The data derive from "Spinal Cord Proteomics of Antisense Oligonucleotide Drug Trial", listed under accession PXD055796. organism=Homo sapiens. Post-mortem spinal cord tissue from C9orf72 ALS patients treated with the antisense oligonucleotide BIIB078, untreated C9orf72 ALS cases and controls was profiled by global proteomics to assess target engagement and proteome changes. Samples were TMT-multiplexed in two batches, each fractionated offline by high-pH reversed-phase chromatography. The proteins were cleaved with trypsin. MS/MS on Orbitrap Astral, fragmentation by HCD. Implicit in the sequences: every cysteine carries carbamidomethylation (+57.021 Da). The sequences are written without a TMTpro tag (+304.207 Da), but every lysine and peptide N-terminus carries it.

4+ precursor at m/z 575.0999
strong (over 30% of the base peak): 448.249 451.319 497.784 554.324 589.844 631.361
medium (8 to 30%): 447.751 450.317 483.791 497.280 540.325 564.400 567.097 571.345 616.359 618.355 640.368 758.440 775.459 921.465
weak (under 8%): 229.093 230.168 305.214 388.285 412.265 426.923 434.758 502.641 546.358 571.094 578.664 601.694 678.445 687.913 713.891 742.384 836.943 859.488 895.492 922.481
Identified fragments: 451.32 [y1 +K] | 564.40 [y2 +L] | 678.45 [y3 +N] | 546.36 [b3 +AIG] | 895.49 [b6 +PHD] | 448.25 [b6^2+] | 497.78 [b7^2+ +V] | 554.32 [b8^2+ +L] | 589.84 [b9^2+ +A] | 640.37 [b10^2+ +T] | 775.46 [y4-NH3] | 631.36 [b10-H2O^2+] | 229.09 [int. NN] | 305.21 [intact tag]
Best hit: AIGPHDVLATLLNNLK
Assignment confidence: near certain, 99%
Other possibilities: n/a
Chemical formula: C92[13C]14H179N23[15N]4O28; Matched intensity: 71%; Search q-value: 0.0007; Source protein: Splicing factor 3B subunit 1 (SF3B1, O75533); Taxon: Homo sapiens